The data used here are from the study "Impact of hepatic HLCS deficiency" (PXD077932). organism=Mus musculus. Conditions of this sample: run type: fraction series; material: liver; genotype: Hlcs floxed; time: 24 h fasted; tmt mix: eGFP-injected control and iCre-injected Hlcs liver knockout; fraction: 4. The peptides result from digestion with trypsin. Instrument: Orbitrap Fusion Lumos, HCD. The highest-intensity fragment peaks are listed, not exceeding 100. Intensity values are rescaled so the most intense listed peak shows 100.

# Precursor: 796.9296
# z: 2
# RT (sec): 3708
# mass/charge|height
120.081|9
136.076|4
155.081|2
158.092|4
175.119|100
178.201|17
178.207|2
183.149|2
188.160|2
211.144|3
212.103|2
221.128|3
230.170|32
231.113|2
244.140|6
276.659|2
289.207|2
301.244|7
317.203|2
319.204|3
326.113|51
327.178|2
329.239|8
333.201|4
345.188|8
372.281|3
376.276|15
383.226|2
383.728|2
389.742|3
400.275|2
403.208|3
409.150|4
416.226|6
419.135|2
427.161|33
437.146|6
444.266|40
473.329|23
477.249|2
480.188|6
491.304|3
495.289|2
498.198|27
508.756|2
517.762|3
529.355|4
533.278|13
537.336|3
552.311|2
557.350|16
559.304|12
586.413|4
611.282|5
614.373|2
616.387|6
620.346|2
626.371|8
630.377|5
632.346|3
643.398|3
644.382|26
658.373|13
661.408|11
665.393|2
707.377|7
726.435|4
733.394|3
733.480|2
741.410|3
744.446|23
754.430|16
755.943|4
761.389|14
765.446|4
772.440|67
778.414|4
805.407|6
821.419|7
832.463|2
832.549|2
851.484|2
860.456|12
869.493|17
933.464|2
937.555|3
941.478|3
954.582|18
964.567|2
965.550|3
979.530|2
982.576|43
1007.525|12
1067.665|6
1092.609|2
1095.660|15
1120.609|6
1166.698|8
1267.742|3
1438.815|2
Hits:
1. [TMT6plex]-VDLSQPLIATC[Trioxidation]R	high, 90%
Share of listed intensity explained: 65% | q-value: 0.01 | Protein match: Thiosulfate sulfurtransferase (Tst, P52196) | Order taken from the database: none
Annotation:
y1: 175.119
y2: 326.113
y3: 427.161
y4: 498.198
y5: 611.282
y7: 821.419
b1: 329.239
b2: 444.266
b3: 557.350
b4: 644.382
b5: 772.440
b6: 869.493
b7: 982.576
b8: 1095.660
b9: 1166.698
b10: 1267.742
y1-NH3: 158.092
y3-H2O: 409.150
y4-H2O: 480.188
b4-H2O: 626.371
b5-H2O: 754.430
b6-H2O: 851.484
b7-H2O: 964.567
b7-NH3: 965.550
a1: 301.244
a3: 529.355
a4: 616.387
a5: 744.446
a7: 954.582
a8: 1067.665
int(PL-CO): 183.149
int(PL): 211.144
intact tag: 230.170